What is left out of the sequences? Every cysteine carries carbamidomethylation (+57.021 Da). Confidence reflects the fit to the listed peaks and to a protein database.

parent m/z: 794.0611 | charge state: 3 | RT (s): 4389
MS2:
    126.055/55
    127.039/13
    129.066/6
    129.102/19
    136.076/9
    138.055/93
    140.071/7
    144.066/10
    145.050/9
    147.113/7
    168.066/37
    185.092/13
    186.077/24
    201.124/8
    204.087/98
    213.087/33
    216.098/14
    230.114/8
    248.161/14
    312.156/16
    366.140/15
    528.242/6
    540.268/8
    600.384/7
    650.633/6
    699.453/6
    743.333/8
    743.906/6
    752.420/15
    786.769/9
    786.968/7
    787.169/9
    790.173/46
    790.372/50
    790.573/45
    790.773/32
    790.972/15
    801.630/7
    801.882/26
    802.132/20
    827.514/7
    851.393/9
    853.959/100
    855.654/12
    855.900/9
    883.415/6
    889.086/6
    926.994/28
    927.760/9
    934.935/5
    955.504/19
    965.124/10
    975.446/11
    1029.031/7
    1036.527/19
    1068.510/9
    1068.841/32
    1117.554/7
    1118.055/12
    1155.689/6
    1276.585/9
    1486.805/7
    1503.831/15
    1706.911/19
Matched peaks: y1 (147.113), y5 (600.384), y6 (699.453), y7 (827.514), y10 (1155.689), y1-18 (129.102), HexNAc fragment (138.055), HexNAc fragment (144.066), HexNAc-2H2O (168.066), HexNAc-H2O (186.077), HexNAc (204.087), HexHexNAc (366.140), Y0(2+) (752.420), Y1(2+) (853.959), Y1+Fuc(2+) (926.994), Y2(2+) (955.504), Y3(2+) (1036.527), Y4(2+) (1117.554), Y0 (1503.831), Y1 (1706.911), int(VT) (201.124), int(TN) (216.098), imm. Y (136.076), Y4(2+) isotope (1118.055)
Top candidate: ANYTNLQVVTRPK plus an N-glycan near 876 Da; its composition is open
How sure: 0.90

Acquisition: Sampled organism(s): Bombyx mori. Sample conditions: extract: HILIC glycopeptide enrichment, trypsin in-solution digest. The digest was prepared with trypsin. The peptide ions were fragmented by HCD; the mass spectrometer was Q Exactive HF.